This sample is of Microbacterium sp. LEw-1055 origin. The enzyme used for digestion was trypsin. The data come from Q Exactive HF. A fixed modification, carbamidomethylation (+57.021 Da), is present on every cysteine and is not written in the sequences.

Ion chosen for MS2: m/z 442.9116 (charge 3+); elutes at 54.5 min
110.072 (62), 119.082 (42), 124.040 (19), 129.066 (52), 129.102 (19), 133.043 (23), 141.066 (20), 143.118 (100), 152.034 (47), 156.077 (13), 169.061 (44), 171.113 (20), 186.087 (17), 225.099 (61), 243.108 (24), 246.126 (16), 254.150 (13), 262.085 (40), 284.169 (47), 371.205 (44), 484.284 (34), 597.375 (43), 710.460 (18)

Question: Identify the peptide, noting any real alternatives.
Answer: GQGITCIIISHK
Reliability: 0.99

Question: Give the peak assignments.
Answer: y2 (284.169) | y3 (371.205) | y4 (484.284) | y5 (597.375) | y6 (710.460) | b2 (186.087) | b3 (243.108) | y1-H2O (129.102) | b2-NH3 (169.061) | b3-H2O (225.099) | GI-CO internal (143.118) | GI internal (171.113) | TC internal (262.085) | imm(H) (110.072) | imm(C(cam)) (133.043)

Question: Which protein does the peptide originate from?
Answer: ABC transporter ATP-binding protein (RSA3_00775, A0A147FCF7, Microbacterium testaceum), residues 184 to 195.

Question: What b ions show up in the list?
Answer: b2 and b3.

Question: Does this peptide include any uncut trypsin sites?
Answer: None.